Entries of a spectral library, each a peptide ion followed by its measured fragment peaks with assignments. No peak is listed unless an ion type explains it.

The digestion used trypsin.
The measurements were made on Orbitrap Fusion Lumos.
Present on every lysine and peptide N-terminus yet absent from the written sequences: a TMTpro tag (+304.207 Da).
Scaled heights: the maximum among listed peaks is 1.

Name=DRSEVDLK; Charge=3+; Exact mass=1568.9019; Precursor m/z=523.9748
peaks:
288.675	0.08 b2++
305.214	0.08 cleaved tag
396.713	0.17 b4++
420.243	0.11 b1
451.321	0.34 y1
503.760	1.00 b6++
559.316	0.10 b2-NH3
560.302	0.08 b7++
564.405	0.46 y2
575.842	0.10 y7++
646.350	0.12 b3-NH3
679.431	0.19 y3
775.392	0.19 b4-NH3
989.483	0.11 b6-NH3
1006.513	0.34 b6
1119.599	0.07 b7
Certainty: 99%

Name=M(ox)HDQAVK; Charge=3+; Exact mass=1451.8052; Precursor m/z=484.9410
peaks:
295.158	0.16 b2++
305.216	0.20 cleaved tag
352.672	0.53 b3++
416.701	0.67 b4++
451.321	1.00 y1
452.217	0.20 b5++
452.252	0.26 b1
550.389	0.68 y2
621.427	0.36 y3
640.337	0.19 b3-CH4SO
704.339	0.14 b3
732.459	0.23 y4-NH3
749.489	0.15 y4
Certainty: 99%

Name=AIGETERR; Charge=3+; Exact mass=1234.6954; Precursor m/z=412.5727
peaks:
158.092	0.23 y1-NH3
166.114	0.32 y2++
175.119	1.00 y1
230.635	0.15 y3++
281.158	0.37 y4++
305.214	0.20 cleaved tag
314.192	0.14 y2-NH3
331.221	0.16 y2
348.257	0.25 a1
374.192	0.11 y6++
376.251	0.97 b1
430.732	0.25 y7++
443.234	0.25 y3-NH3
489.336	0.26 b2
544.282	0.32 y4-NH3
546.357	0.28 b3
675.399	0.16 b4
730.348	0.78 y6-NH3
747.372	0.36 y6
843.428	0.49 y7-NH3
860.455	0.25 y7
Certainty: 99%

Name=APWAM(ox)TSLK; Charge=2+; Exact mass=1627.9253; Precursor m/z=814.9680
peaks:
284.138	0.06 internal PW
305.213	0.14 cleaved tag
348.256	0.27 a1
355.176	0.05 internal PWA
376.251	0.91 b1
451.319	0.48 y1
564.402	0.12 y2
631.388	0.12 a3
651.435	0.23 y3
659.383	0.14 b3
730.422	0.12 b4
752.482	0.15 y4
782.969	1.00 prec-CH4SO++
835.520	0.11 y5-CH4SO
899.520	0.07 y5
906.559	0.13 y6-CH4SO
970.553	0.09 y6
1001.533	0.06 b7-CH4SO
1189.687	0.51 y8-CH4SO
1253.690	0.19 y8
Certainty: 99%

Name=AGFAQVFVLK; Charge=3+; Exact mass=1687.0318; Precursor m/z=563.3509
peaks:
120.081	0.24 F immonium
200.103	0.08 internal AQ
219.149	0.10 internal VF-CO
247.144	0.06 internal VF
305.213	0.06 cleaved tag
376.251	0.04 b1
433.273	0.14 b2
451.320	0.64 y1
552.348	0.07 a3
580.341	0.70 b3
623.384	0.02 a4
651.378	0.43 b4
663.472	0.26 y3
751.441	0.08 a5
779.437	1.00 b5
810.540	0.16 y4
850.511	0.04 a6
861.479	0.02 b6-NH3
878.505	0.24 b6
909.610	0.03 y5
1025.570	0.05 b7
Certainty: 99%